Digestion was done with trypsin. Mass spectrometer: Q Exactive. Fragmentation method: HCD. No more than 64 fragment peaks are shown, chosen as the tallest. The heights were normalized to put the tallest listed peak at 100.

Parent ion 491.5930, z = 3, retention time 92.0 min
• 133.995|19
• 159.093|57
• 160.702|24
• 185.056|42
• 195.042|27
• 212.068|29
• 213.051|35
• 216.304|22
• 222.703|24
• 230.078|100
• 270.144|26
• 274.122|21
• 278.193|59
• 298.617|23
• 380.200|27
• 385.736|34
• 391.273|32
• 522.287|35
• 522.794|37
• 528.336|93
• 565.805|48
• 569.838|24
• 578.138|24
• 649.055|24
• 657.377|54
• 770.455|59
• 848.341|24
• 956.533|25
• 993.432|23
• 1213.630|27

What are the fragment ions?
278.193 is y2; 391.273 is y3; 528.336 is y4; 657.377 is y5; 770.455 is y6; 385.736 is y6²⁺; 956.533 is y7; 522.287 is y8²⁺; 565.805 is y9²⁺; 230.078 is b2; 212.068 is b2-H2O; 213.051 is b2-NH3; 159.093 is Imm-W; 522.794 is y8²⁺ iso1

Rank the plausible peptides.
DNLSSWLEHLPR(+6.02)
Match confidence: 99%

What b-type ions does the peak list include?
b2.